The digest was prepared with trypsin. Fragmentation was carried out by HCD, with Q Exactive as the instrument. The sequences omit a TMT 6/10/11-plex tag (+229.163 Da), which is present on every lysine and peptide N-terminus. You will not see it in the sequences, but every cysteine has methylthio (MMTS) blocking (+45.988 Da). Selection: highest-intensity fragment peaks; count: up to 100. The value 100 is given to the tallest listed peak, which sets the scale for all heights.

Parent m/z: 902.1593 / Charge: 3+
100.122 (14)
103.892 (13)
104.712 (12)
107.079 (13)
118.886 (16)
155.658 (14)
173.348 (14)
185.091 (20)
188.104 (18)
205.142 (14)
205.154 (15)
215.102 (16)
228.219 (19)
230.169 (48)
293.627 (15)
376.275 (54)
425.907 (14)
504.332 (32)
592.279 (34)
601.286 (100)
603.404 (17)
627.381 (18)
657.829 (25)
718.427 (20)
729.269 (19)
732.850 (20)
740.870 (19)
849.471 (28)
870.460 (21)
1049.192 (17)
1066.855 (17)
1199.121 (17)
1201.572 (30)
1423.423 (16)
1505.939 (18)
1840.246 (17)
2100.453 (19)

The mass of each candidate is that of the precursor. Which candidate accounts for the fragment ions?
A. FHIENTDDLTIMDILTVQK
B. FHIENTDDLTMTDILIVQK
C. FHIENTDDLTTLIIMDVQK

Best fit: C
Compare the matched b and y ions: 8 for A, 8 for B and 10 for C.

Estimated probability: 0.99
Assigned peaks: internal-DV = 215.102; intact tag = 230.169; y(1) = 376.275; y(2) = 504.332; b(8)-H2O^2 = 592.279; b(8)^2 = 601.286; y(3) = 603.404; b(3) = 627.381; b(9)^2 = 657.829; y(4) = 718.427; y(5) = 849.471; b(5) = 870.460; b(8) = 1201.572